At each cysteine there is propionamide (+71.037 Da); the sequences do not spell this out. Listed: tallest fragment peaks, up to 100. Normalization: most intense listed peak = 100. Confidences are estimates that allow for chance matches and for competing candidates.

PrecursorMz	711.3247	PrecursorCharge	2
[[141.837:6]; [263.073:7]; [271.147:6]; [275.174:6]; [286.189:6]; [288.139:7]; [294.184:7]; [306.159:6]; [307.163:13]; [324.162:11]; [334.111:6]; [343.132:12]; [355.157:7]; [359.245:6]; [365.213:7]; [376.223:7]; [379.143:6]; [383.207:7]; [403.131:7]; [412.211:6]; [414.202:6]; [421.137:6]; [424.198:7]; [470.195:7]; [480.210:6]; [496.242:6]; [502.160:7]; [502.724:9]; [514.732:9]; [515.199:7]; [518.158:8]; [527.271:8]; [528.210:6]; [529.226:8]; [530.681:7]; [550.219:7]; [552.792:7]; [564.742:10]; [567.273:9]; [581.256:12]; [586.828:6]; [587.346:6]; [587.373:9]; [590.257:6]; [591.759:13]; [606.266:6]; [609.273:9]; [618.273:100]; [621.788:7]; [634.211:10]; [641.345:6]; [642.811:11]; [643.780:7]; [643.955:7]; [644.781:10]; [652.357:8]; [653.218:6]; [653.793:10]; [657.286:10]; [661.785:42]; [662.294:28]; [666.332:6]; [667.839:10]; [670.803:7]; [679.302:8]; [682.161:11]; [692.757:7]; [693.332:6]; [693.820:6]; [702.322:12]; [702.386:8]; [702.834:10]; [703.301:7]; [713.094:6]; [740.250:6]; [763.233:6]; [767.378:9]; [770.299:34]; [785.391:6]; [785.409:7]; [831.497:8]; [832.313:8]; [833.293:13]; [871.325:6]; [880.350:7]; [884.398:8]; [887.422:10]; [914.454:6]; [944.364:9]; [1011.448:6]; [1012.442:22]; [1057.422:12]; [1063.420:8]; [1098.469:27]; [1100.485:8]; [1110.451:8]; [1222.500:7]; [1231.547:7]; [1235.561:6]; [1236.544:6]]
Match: VSHSEDDCLAFK
Chance of being right: 0.99
Alternatives: -
Modifications: only the fixed ones | Chemical formula: C60H92N16O22S | Share of listed intensity explained: 33% | Cleavages seen: 8 of 11 | Source protein: Complement C3 (C3, P01024) | Protein's organism: Homo sapiens | Observed mass: 1420.635 Da | Order taken from the database: E5-D6, C8-L9, F11-K12
Ion assignments: [(294.18, "y_2"), (365.21, "y_3"), (652.36, "y_5"), (767.38, "y_6"), (1011.45, "y_8"), (1098.47, "y_9"), (1235.56, "y_10"), (618.27, "y_10²⁺"), (661.79, "y_11²⁺"), (324.16, "b_3"), (770.30, "b_7"), (1057.42, "b_9"), (529.23, "b_9²⁺"), (564.74, "b_10²⁺"), (609.27, "y_10-H2O²⁺"), (306.16, "b_3-H2O"), (1110.45, "b_10-H2O"), (702.32, "parent-H2O²⁺")]

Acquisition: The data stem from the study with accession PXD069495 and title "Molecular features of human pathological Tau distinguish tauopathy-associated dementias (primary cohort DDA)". The sample derives from Homo sapiens. Sample conditions: material: cerebral cortex; clinical group: chronic traumatic encephalopathy; extract: sarkosyl-insoluble fraction. Digestion enzyme: trypsin. The instrument used was timsTOF Pro.